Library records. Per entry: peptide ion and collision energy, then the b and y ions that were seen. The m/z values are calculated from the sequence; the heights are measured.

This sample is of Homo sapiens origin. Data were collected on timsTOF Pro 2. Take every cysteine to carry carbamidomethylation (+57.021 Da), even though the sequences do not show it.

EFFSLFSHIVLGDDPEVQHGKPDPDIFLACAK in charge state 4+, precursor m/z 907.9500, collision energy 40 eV
1246.614=45.12 [y11];1211.589=60.16 [y22++];1155.047=52.64 [y21++];1108.546=42.11 [b9]
1069.023=53.37 [y19++];1034.534=43.60 [y9];1011.509=76.71 [y18++];937.481=6.77 [y8]
917.438=40.60 [b16++];898.462=86.47 [y16++];858.403=57.13 [b7];822.454=34.59 [y7]
804.391=64.65 [b14++];784.898=64.65 [y14++];716.369=92.48 [y13++];709.370=39.09 [y6]
687.858=57.91 [y12++];624.303=67.68 [b5];623.810=62.40 [y11++];604.311=44.36 [b10++]
562.302=66.89 [y5];554.777=100.00 [b9++];517.771=71.44 [y9++];511.219=33.84 [b4]
449.218=42.85 [y4];424.187=74.41 [b3];378.181=52.64 [y3];277.118=34.59 [b2]

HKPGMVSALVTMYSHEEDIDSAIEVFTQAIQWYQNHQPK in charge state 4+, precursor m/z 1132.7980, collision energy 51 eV
1228.586=15.22 [y9];1200.054=59.42 [b22++];1121.019=50.73 [b20++];1063.506=86.96 [b19++]
1020.566=23.91 [b10];914.448=28.27 [y7];884.929=100.00 [b16++];820.408=55.08 [b15++]
751.385=47.09 [y6];623.326=51.46 [y5];266.161=68.85 [b2]

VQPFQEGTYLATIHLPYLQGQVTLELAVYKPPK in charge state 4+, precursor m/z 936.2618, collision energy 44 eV
1542.889=5.00 [y14];1470.779=17.77 [b26++];1428.307=43.90 [y25++];1357.809=13.33 [y12]
1346.776=37.23 [y24++];1293.174=63.87 [b23++];1290.233=25.00 [y23++];1258.741=30.57 [y11]
1254.715=38.89 [y22++];1242.650=6.11 [b22++];1163.573=5.00 [b10];1157.693=34.45 [y10]
1147.649=24.44 [y20++];1129.086=37.23 [b20++];1079.120=100.00 [y19++];1050.489=21.67 [b9]
1044.609=37.23 [y9];1036.546=15.55 [b18++];1022.578=57.23 [y18++];915.566=49.44 [y8]
892.519=43.90 [y16++];887.426=10.55 [b8];849.946=73.34 [b15++];835.977=26.66 [y15++]
802.482=46.12 [y7];793.404=5.00 [b14++];786.378=43.33 [b7];743.437=53.91 [y13++]
731.445=78.91 [y6];729.357=53.91 [b6];679.408=66.11 [y12++];632.377=39.45 [y5]
629.874=55.57 [y11++];600.314=24.44 [b5];579.350=45.56 [y10++];472.255=37.23 [b4]
469.313=38.89 [y4];341.218=77.25 [y3];325.187=48.34 [b3];228.134=50.54 [b2]

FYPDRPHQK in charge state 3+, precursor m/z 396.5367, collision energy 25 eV
913.432=17.81 [b7];877.464=17.19 [y7];780.411=19.07 [y6];665.384=19.37 [y5]
520.767=29.05 [y8++];509.283=10.00 [y4];439.236=100.00 [y7++];412.230=2.81 [y3]
390.709=29.37 [y6++];333.196=48.12 [y5++];311.139=18.75 [b2];275.171=20.31 [y2]

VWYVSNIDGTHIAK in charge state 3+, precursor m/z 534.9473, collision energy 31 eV
1154.616=33.33 [y11];1055.548=5.66 [y10];968.516=32.71 [y9];854.473=38.99 [y8]
752.383=44.02 [y13++];741.389=57.23 [y7];659.344=72.95 [y12++];626.362=58.50 [y6]
577.812=27.66 [y11++];548.287=59.13 [b4];449.218=71.04 [b3];331.234=100.00 [y3]

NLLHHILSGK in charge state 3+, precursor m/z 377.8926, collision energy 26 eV
654.393=67.87 [y6];615.336=41.82 [b5];517.334=32.74 [y5];509.314=33.94 [y9++]
396.230=100.00 [y7++];291.166=49.71 [y3]

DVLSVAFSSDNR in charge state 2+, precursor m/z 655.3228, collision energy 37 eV
1095.543=23.12 [y10];982.459=67.68 [y9];895.427=33.42 [y8];819.425=2.51 [b8]
796.358=81.59 [y7];725.321=100.00 [y6];585.324=24.51 [b6];578.253=27.86 [y5]
514.287=33.42 [b5];491.221=28.42 [y4];415.219=30.37 [b4];404.189=30.64 [y3]
328.187=20.62 [b3];289.162=30.91 [y2];215.103=13.09 [b2]

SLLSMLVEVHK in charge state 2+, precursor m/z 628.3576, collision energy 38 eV
1055.592=16.37 [y9];972.543=8.10 [b9];942.508=100.00 [y8];873.475=8.62 [b8]
855.476=36.96 [y7];724.435=49.12 [y6];645.364=12.50 [b6];611.351=44.53 [y5]
532.280=16.37 [b5];512.283=18.48 [y4];401.239=10.03 [b4];383.240=26.93 [y3]
314.207=49.83 [b3];284.172=24.65 [y2];201.123=15.84 [b2]